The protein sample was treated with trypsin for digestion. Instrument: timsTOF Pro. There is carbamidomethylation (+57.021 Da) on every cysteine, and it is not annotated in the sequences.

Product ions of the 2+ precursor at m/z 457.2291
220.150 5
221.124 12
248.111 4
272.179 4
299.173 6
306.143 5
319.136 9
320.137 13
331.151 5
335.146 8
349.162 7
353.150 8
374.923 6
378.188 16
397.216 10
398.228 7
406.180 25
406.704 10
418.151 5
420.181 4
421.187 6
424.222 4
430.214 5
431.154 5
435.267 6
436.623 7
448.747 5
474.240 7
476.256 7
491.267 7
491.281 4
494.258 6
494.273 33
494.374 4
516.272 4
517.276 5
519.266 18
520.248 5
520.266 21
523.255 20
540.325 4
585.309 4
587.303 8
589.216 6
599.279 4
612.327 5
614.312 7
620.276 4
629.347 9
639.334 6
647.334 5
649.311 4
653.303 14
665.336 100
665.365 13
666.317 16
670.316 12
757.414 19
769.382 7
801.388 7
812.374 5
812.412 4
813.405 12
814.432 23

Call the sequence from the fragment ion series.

The precursor ion (m/z 457.2291, charge 2+) has a neutral mass of 912.444 Da.

Take water plus a proton (19.018) as the start and read the y series from the C-terminus:
y ion 397.216: +378.198 = an unresolved gap
y ion 494.273: +97.057 = P
y ion 665.336: +171.063 = a gap that fits G + N (order open)
y ion 812.412: +147.076 = F
Whole peptide (MH+) minus the last y ion: 101.04 = T

Stepping through the b ions from the N-terminus, beginning from a proton (1.007):
b ion 306.143: +305.136 = an unresolved gap
b ion 420.181: +114.038 = N

Across the two ladders, b 306.143 to the complement of y 665.336: 57.02 = G

Partial sequence: TFGNP(378.198 Da).

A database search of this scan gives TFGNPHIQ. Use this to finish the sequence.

378.198: HIQ, 378.202 by calculation
Total: 912.445 Da calculated, 912.444 Da from the precursor.

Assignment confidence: probable
Matched peaks: y3 at 397.216 | y4 at 494.273 | y6 at 665.336 | y7 at 812.412 | y7²⁺ at 406.704 | b3 at 306.143 | b4 at 420.181 | y4-H2O at 476.256 | b6-NH3²⁺ at 319.136 | a2 at 221.124 | internal NPH at 349.162 | internal GNPH at 406.180